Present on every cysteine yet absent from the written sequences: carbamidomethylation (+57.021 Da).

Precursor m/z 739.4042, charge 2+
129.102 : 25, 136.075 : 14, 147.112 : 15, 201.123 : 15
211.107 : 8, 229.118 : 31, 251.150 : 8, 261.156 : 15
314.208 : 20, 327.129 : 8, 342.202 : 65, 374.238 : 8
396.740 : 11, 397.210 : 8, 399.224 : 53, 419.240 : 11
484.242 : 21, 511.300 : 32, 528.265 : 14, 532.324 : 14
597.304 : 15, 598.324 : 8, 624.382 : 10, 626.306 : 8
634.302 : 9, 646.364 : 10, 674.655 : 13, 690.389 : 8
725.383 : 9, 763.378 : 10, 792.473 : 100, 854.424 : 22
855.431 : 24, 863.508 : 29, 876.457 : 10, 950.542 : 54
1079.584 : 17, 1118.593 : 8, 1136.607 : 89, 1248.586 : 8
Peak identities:
mz,ion
147.112,y1 +K
261.156,y2 +N
374.238,y3 +L
511.300,y4 +H
624.382,y5 +L
792.473,y7 +PA
396.740,y7^2+
863.508,y8 +A
950.542,y9 +S
1079.584,y10 +E
1136.607,y11 +G
229.118,b2 +[+27.9949]-SL
342.202,b3 +L
399.224,b4 +G
528.265,b5 +E
854.424,b9
129.102,y1-H2O
1118.593,y11-H2O
211.107,b2-H2O
201.123,a2
314.208,a3
251.150,int(LH)
419.240,int(PALH)
532.324,int(PALHL)
646.364,int(PALHLN)
855.431,b9 M+1
Call: [+27.9949]-SLLGESAPALHLNK (probable, 90%)
Modified residues: formylation on the N-terminus; Molecular formula: C65H108N18O21; Intensity explained: 83%; Bond coverage: 11 of 13; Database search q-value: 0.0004; Taxon: Mus musculus; Precursor neutral mass: 1476.794 Da; Order taken from the database: S1-L2, P8-A9

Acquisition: Sampled organism(s): Mus musculus. The sample: material: keratinocytes; genotype: Cre-inducible TurboID-MAP3K1 transgenic. The proteins had been digested by trypsin. Measured on Orbitrap Eclipse (HCD).